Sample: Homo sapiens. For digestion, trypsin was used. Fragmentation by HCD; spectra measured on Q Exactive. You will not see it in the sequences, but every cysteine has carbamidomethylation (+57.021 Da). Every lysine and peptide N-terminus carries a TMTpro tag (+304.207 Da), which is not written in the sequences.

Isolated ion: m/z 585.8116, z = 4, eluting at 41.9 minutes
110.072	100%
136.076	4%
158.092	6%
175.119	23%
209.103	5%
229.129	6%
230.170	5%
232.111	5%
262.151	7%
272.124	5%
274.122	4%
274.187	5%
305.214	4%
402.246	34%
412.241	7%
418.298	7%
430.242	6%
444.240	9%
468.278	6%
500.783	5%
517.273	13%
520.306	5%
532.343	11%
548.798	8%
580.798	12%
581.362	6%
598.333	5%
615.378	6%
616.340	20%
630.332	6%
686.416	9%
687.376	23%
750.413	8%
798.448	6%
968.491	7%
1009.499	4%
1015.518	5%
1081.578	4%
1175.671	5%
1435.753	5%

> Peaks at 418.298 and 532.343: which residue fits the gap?
gap=114.045; residue=asparagine (N); residue mass=114.043

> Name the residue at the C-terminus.
Arginine, i.e. R.

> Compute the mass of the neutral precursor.
2339.217 Da, i.e. (m/z − 1.00728) × 4.

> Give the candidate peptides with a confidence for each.
#1 INM(+15.99)AHLCVIGSHAVN(+0.98)GVAR: 99%

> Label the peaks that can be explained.
110.072 is imm. H; 158.092 is y1-NH3; 175.119 is y1; 209.103 is int. AH; 229.129 is y2-NH3; 272.124 is int. VN(+0.98)G; 274.122 is int. LC; 305.214 is tag ion; 402.246 is y4; 418.298 is b1; 444.240 is b5^2; 500.783 is b6^2; 517.273 is y5; 532.343 is b2; 580.798 is b7^2; 615.378 is b3-CH4SO; 616.340 is y6; 630.332 is b8^2; 686.416 is b4-CH4SO; 687.376 is y7; 750.413 is b4; 968.491 is y10; 1081.578 is y11; 1435.753 is y14-H2O

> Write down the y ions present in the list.
y1, y4, y5, y6, y7, y10 and y11.

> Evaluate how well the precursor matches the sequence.
The theoretical m/z is 585.8114, which gives an error of +0.4 ppm.